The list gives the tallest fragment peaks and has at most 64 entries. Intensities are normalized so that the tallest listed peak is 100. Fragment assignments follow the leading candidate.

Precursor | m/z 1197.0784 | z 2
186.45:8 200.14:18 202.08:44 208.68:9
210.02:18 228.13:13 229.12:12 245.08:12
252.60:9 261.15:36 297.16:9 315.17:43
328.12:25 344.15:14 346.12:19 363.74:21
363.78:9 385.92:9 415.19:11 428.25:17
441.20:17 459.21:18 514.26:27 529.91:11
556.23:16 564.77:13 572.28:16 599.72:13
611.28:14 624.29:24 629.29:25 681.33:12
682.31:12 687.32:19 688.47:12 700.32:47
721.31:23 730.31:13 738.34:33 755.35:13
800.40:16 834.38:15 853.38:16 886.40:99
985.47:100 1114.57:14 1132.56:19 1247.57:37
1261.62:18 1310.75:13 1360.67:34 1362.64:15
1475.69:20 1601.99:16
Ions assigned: y2 +IE 261.15, y11 1261.62, b6 514.26, b7 +D 629.29, b8 +A 700.32, b9 +W 886.40, b10 +V 985.47, b11 +F 1132.56, b12 +D 1247.57, b12^2 624.29, b13 +I 1360.67, b14 +D 1475.69, b14^2 738.34, b16^2 +ET 853.38, b7-H2O 611.28, b8-H2O 682.31, b21-H2O^2 1114.57, internal-NI-CO 200.14, internal-SN 202.08, internal-NI 228.13, internal-DI 229.12, internal-DE 245.08, internal-KDA 315.17, internal-DET-H2O 328.12, internal-DID 344.15, internal-DET 346.12, internal-LLSN 428.25, internal-IDET 459.21
Assignment: VGGDGKDAWVFDIDETLLSNIE (almost certain, 99%)
Modifications: none
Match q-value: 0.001
Precursor neutral mass: 2392.142 Da
Stretches of unproven order: V1-K6, E15-T16, L17-N20, I21-E22

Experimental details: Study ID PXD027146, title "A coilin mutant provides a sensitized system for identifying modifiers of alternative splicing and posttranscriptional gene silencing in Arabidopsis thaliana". Sample source (organism): Arabidopsis thaliana. 2-week-old seedlings ground in liquid nitrogen, extracted in SPII+ buffer, anti-FLAG M2 or RFP-trap magnetic bead IP; digested peptides run on an Ultimate 3000 nanoLC with a 90 min gradient on a Q Exactive; Proteome Discoverer search against Araport11. Proteins were cut into peptides with trypsin. Instrument: Q Exactive; fragmentation: HCD.